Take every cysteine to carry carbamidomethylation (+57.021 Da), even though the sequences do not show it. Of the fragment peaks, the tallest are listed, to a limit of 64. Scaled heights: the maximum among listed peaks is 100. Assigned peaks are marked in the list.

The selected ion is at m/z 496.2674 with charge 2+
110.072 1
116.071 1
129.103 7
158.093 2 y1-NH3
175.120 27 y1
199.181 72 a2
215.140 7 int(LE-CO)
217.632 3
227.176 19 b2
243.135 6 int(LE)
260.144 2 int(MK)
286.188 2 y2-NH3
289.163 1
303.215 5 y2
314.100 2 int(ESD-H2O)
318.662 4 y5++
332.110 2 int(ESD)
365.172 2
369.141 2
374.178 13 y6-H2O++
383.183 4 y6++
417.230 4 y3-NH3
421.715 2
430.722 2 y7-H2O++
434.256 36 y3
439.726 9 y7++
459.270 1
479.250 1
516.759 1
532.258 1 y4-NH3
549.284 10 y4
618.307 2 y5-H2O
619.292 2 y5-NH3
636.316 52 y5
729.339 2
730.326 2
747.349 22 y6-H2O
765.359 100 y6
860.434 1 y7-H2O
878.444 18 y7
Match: LLESDMKR
Assignment confidence: 0.99
PTMs: none
Chemical formula: C41H74N12O14S
Precursor error: +3.5 ppm
Explained intensity: 94%
Source protein: Nuclear valosin-containing protein-like (NVL, O15381)
Taxon: Homo sapiens
Neutral mass: 990.520 Da
Order taken from the database: none

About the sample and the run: The sample analysed here came from Homo sapiens. Dissociation method: HCD.